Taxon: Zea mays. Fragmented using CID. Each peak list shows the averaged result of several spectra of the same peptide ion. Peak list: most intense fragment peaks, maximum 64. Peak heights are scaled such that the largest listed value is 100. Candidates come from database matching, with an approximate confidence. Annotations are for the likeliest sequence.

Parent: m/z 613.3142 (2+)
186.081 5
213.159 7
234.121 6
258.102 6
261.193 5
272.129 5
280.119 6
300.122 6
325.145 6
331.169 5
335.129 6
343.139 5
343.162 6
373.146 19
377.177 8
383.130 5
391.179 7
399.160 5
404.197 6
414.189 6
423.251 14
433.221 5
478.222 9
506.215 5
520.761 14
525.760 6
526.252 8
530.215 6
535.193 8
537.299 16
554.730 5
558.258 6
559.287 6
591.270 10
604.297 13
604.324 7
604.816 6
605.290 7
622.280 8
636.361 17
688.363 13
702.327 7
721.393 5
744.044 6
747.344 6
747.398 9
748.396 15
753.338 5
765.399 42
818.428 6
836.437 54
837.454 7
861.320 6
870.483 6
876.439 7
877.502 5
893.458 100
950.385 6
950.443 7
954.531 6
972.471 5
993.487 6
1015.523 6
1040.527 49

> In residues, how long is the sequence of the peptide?
A total of 11 residues.

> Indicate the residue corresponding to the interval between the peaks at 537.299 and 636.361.
The difference is 99.062, which corresponds to valine (V), residue mass 99.068.

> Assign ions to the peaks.
b2 186.081, internal-GAE 258.102, b4-NH3 373.146, internal-VNY 377.177, internal-AEVN 414.189, y3 423.251, internal-EVNY 506.215, y9^2+ 520.761, y4 537.299, parent-H2O^2+ 604.297, y5 636.361, y6-H2O 747.398, y6 765.399, y7-H2O 818.428, y7 836.437, y7 iso1 837.454, y8-NH3 876.439, y8 893.458, y9 1040.527

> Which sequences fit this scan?
ANFGAEVNYLK
Posterior probability: 99%
Runners-up: none in contention

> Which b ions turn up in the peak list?
b2.

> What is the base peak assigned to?
The identity of the m/z 893.458 peak is y8: the last 8 residues (GAEVNYLK), charge 1+.